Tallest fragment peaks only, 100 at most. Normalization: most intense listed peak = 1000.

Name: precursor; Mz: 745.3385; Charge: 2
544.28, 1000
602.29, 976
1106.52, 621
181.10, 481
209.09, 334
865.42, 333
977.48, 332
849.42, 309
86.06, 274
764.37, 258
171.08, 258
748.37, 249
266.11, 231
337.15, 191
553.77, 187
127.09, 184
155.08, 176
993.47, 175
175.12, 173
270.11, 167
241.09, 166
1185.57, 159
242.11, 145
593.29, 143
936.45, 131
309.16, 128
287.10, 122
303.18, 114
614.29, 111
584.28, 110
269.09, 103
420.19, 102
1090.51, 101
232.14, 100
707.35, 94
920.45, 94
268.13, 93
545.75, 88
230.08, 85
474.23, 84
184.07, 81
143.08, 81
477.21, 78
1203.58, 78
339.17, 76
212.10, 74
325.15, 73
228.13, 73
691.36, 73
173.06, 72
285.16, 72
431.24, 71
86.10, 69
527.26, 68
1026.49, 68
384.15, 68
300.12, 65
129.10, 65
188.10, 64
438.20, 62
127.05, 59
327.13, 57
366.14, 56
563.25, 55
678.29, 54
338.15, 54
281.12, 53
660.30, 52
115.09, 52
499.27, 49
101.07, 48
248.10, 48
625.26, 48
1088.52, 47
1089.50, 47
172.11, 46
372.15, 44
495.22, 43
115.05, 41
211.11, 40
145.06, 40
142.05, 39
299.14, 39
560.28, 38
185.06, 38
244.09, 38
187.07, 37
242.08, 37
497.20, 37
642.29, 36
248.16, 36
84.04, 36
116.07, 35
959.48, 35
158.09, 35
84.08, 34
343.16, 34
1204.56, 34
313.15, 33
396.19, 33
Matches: none found
Neutral mass: 1488.662 Da

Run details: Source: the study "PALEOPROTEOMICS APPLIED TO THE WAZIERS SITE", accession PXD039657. Conditions of this sample: material: ancient bone (Pleistocene); extract: eFASP tryptic digest. Protease for the digest: trypsin. The experiment used Q Exactive Plus as its mass spectrometer.